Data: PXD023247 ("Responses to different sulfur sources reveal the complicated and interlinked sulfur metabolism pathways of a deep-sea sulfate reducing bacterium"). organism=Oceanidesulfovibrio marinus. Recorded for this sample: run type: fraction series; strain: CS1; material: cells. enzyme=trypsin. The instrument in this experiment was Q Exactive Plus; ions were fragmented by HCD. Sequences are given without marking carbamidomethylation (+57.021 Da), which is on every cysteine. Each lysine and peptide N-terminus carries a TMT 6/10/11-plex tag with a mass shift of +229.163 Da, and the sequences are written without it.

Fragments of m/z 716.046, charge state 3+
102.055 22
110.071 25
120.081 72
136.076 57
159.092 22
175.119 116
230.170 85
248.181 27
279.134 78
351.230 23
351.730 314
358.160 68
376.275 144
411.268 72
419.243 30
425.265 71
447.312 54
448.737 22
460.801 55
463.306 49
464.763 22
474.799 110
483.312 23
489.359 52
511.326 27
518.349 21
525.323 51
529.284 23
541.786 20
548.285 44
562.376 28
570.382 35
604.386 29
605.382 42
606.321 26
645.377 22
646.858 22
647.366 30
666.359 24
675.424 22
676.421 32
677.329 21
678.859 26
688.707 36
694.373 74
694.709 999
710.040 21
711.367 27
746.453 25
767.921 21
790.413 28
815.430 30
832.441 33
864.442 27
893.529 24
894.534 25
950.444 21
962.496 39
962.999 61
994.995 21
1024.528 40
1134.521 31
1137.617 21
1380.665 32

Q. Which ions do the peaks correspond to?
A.
175.12 → y1 +R
419.24 → y3 +ML
548.29 → y4 +E
677.33 → y5 +E
790.41 → y6 +L
950.44 → y7 +C
351.73 → b2²⁺ +KD
425.27 → b3²⁺ +F
474.80 → b4²⁺ +V
525.32 → b5²⁺ +T
678.86 → b7²⁺ +M[Oxidation]C
864.44 → b10²⁺ +LEE
1134.52 → y9-CH4SO
1380.67 → y11-CH4SO
694.71 → precursor-CH4SO³⁺
710.04 → precursor-H2O³⁺
102.06 → immonium E
120.08 → immonium F
230.17 → cleaved tag

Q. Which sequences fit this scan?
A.
1. KDFVTM[Oxidation]CLEEMLR	99%

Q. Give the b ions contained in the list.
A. b2, b3, b4, b5, b7 and b10.